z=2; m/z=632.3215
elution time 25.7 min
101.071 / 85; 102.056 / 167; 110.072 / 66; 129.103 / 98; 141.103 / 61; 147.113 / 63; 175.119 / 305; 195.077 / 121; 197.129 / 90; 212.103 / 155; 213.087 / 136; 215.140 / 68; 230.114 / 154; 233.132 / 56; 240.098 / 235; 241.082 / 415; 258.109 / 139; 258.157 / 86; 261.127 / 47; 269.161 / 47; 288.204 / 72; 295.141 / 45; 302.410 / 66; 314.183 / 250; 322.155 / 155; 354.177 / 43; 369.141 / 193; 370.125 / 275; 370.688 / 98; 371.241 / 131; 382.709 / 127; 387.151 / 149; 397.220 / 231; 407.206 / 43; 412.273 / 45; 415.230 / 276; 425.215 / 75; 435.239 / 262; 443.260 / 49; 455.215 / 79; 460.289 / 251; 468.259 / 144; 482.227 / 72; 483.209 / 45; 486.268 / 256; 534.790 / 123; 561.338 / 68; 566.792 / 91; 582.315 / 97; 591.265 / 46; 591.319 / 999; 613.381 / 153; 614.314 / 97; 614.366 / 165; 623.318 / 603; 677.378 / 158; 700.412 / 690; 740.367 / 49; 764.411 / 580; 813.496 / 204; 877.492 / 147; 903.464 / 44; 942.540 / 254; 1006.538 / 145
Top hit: QEEISK(gg)LM(ox)R
Certainty: very strong
Runners-up: none close
Modifications: a diglycine remnant of ubiquitin on K6 and oxidation on M8 | Monoisotopic mass: 1262.6289 Da | Explained intensity: 56% | Cleavages seen: 7 of 8 | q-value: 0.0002 | Source protein: Protein argonaute-2 (AGO2, Q9UKV8) | Location: 376-384 | Precursor neutral mass: 1262.628 Da | Residues whose order the peaks leave open: Q1-E2
Assigned peaks: 175.119 y1 | 322.155 y2 | 435.239 y3 | 677.378 y4 | 764.411 y5 | 382.709 y5(2+) | 877.492 y6 | 1006.538 y7 | 258.109 b2 | 387.151 b3 | 258.157 y2-CH4SO | 371.241 y3-CH4SO | 613.381 y4-CH4SO | 700.412 y5-CH4SO | 813.496 y6-CH4SO | 942.540 y7-CH4SO | 240.098 b2-H2O | 241.082 b2-NH3 | 369.141 b3-H2O | 370.125 b3-NH3 | 482.227 b4-H2O | 483.209 b4-NH3 | 101.071 a1 | 230.114 a2 | 623.318 prec-H2O(2+) | 443.260 ISK(gg) internal | 102.056 E immonium

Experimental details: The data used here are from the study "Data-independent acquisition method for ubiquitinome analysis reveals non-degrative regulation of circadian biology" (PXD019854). Source organism: Homo sapiens. Experimental condition: strain: U2OS; material: cells; treatment: MG132 (proteasome inhibitor); dose: 10 µM; time: 4 h; medium: DMEM with 10% fetal bovine serum; extract: diGly (K-ε-GG) antibody enrichment; fraction: pool P1. Protein digestion was performed with trypsin. Acquisition details: instrument Q Exactive, fragmentation HCD.